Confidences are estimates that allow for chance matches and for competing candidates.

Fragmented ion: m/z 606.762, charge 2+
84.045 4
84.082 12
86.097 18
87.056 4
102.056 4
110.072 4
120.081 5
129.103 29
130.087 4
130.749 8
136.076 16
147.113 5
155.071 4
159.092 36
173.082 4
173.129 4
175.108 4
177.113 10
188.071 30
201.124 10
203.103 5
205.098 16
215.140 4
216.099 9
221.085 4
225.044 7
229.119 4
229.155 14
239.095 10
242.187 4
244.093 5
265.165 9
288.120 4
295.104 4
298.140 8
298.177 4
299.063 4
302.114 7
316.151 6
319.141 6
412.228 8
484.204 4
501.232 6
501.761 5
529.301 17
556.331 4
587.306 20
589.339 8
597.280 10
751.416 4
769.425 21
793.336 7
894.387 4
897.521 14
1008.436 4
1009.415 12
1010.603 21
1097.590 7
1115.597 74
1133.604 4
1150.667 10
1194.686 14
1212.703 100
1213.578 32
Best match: NEKEYETNW (almost certain)
Mods: none | Formula: C53H73N13O20 | Monoisotopic mass: 1211.5095 Da | Source protein: Selenocysteine insertion sequence-binding protein 2-like (SECISBP2L, Q93073) | Species: Homo sapiens | Precursor neutral mass: 1211.509 Da | Stretches of unproven order: N1-E2, K3-E4, Y5-E6
Peak labels:
- y1+, 205.098
- y2+, 319.141
- b2+, 244.093
- b4+, 501.232
- b6+, 793.336
- b7+, 894.387
- b8+, 1008.436
- y2-NH3+, 302.114
- b4-NH3+, 484.204
- a1+, 87.056
- a2+, 216.099
- immonium E-H2O, 84.045
- immonium K-NH3, 84.082
- immonium E, 102.056
- immonium Y, 136.076
- immonium W, 159.092

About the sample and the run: Organism of origin: Homo sapiens. The experiment did not involve protease digestion of the sample. Acquisition was done on Q Exactive HF.